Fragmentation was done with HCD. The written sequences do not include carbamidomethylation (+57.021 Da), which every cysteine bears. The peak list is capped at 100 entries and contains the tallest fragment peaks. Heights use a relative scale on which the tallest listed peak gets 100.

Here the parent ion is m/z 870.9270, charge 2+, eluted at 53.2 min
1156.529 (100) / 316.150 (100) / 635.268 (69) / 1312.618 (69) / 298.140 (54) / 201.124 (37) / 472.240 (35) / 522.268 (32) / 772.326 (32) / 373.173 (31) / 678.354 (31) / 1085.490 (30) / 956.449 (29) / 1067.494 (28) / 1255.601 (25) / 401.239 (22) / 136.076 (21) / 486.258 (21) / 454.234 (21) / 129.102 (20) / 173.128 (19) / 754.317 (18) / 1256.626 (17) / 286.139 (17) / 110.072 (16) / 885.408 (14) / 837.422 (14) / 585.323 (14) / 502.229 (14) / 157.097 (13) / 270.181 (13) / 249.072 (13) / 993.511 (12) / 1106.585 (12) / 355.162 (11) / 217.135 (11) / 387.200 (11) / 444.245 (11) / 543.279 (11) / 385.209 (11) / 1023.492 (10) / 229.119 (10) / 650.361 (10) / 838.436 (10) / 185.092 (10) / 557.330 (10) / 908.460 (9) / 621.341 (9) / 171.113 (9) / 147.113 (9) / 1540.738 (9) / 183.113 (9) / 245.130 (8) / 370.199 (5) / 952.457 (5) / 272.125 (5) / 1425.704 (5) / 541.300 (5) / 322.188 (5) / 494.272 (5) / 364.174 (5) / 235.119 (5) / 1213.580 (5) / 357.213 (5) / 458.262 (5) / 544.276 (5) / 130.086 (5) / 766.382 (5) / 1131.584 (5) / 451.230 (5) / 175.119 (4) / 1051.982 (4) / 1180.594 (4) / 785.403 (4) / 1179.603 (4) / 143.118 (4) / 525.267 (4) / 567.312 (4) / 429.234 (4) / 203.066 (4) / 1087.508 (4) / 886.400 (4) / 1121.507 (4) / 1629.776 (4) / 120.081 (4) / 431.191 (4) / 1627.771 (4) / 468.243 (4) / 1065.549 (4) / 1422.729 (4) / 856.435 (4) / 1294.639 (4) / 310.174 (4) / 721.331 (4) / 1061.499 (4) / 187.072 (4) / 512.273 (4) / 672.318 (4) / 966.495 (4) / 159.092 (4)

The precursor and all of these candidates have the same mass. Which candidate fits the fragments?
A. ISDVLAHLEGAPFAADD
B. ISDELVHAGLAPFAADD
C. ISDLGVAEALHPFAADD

C, peptide ISDLGVAEALHPFAADD.

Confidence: 0.99
Peaks accounted for:
y11	1156.529
b3	316.150
y6	635.268
y13	1312.618
b3-H2O	298.140
b2	201.124
y7	772.326
int. SDLG	373.173
y10	1085.490
y9	956.449
y10-H2O	1067.494
y12	1255.601
a4	401.239
b5	486.258
int. GV-CO	129.102
a2	173.128
y7-H2O	754.317
int. DLG	286.139
imm(H)	110.072
y8	885.408
b6	585.323
int. PFAAD	502.229
int. GV	157.097
int. LGV	270.181
y2	249.072
b11	1106.585
int. PF-CO	217.135
int. PFAA	387.200
int. DLGV	385.209
int. DL	229.119
b9-H2O	838.436
a6	557.330
int. LG	171.113
y15	1540.738
b2-H2O	183.113
int. PF	245.130
int. AEA	272.125
y14	1425.704
int. ALH	322.188
int. HP	235.119
a5	458.262
int. EALH	451.230
b8	785.403
int. LG-CO	143.118
b6-H2O	567.312
b4	429.234
int. SD	203.066
imm(F)	120.081
y16	1627.771
b5-H2O	468.243
b9	856.435
int. AD	187.072